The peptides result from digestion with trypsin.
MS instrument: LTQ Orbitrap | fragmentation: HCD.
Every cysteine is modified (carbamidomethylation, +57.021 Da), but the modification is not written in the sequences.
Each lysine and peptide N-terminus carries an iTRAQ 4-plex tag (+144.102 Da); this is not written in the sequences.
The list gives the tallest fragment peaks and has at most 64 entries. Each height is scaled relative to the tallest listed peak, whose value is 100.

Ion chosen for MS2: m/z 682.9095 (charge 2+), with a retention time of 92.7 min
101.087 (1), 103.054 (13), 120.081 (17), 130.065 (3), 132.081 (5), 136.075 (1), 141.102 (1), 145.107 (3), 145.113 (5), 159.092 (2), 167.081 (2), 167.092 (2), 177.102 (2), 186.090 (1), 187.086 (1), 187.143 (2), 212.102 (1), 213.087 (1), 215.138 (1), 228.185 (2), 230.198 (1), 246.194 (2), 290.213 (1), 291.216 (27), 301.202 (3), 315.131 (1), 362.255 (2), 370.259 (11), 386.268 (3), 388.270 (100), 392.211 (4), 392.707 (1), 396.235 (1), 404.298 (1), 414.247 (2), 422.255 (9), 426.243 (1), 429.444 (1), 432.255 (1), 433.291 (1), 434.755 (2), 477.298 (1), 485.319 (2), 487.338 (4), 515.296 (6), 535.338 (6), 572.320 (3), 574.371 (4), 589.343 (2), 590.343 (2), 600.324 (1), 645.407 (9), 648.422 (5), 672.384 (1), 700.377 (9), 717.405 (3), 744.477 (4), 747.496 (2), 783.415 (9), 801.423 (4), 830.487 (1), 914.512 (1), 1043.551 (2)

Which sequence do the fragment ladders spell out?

Since the precursor at m/z 682.9095 has charge 2+, its neutral mass is 1363.804 Da.

y series from the C-terminal end, starting value H2O + H+ (19.018):
y1 291.216: +272.198 = K(+144.10)
y2 422.255: +131.039 = M
y3 535.338: +113.083 = L/I
y4 648.422: +113.084 = L/I
y5 747.496: +99.074 = V
Taking the last y ion from MH+ leaves 617.32 = a gap, not read here

b series, N-terminal residue first, counted from a proton (1.007):
b ion 432.255: +431.248 = possibly M + R, or T + W, after taking off the terminal +144.10
b ion 717.405: +285.150 = possibly E + R, or V + W
b ion 830.487: +113.082 = L/I
From the last b ion to the whole peptide (MH+, less water): 516.31 = a gap, not read here

Across the two ladders, b 432.255 to the complement of y 747.496: 186.07 = W

That gives <gap 431.248>WVLLMK; these steps do not settle the rest. Read L as L or I.

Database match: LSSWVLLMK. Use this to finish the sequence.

431.248 Da is [+144.1021]-LSS, whose residues add up to 431.250.
The peptide's calculated mass is 1363.814 Da.

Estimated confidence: 99%
What each peak is:
mz,ion
291.216,y1
422.255,y2
535.338,y3
648.422,y4
747.496,y5
432.255,b3
717.405,b5
830.487,b6
414.247,b3-H2O
600.324,b4-H2O
230.198,a1
159.092,immonium W